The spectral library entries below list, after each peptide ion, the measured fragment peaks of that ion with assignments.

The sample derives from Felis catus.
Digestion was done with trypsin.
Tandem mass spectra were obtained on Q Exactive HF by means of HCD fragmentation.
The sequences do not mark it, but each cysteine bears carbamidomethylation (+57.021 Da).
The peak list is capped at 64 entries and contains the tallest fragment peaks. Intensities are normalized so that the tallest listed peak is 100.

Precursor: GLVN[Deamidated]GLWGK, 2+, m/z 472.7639
70.0660: 2%
72.0815: 87% (V immonium)
84.0450: 1%
84.0815: 4% (K-NH3 immonium)
86.0971: 46% (L/I immonium)
102.0551: 2%
110.0716: 10%
120.0810: 1%
129.1024: 6% (y(1)-H2O)
130.0656: 1%
130.0866: 3% (y(1)-NH3)
143.1180: 100% (a(2))
147.1128: 7% (y(1))
157.0609: 3%
159.0917: 25% (W immonium)
167.0929: 1%
171.1128: 33% (b(2))
175.0710: 2%
175.0867: 2%
175.1189: 6%
185.1647: 3%
186.1237: 3% (y(2)-H2O)
187.0862: 1%
187.1071: 1% (y(2)-NH3)
195.0880: 2%
203.0667: 3%
204.1343: 21% (y(2))
208.4749: 1%
215.1020: 1% (int VN[Deamidated])
225.1596: 3%
240.1333: 1%
241.1181: 1%
244.1069: 1% (int WG)
258.1436: 4%
262.1184: 1%
272.1244: 1% (int VN[Deamidated]G)
278.6524: 1%
286.1396: 9% (int N[Deamidated]GL)
300.1705: 2% (int LW)
315.1654: 1%
339.2041: 3%
343.1612: 1%
357.2159: 3% (a(4))
373.1865: 2% (y(3)-NH3)
385.2088: 2% (b(4))
390.2133: 28% (y(3))
402.2134: 1%
419.2401: 11%
426.2134: 1%
444.2242: 4%
498.1987: 2%
501.2448: 2%
503.2973: 2% (y(4))
529.2413: 4%
543.2930: 2% (y(5)-NH3)
560.3192: 9% (y(5))
571.2851: 1%
613.3238: 3%
657.3351: 3%
658.3218: 3% (y(6)-NH3)
659.3173: 1%
675.3458: 29% (y(6))
742.3546: 1%
774.4136: 9% (y(7))
Match confidence: near certain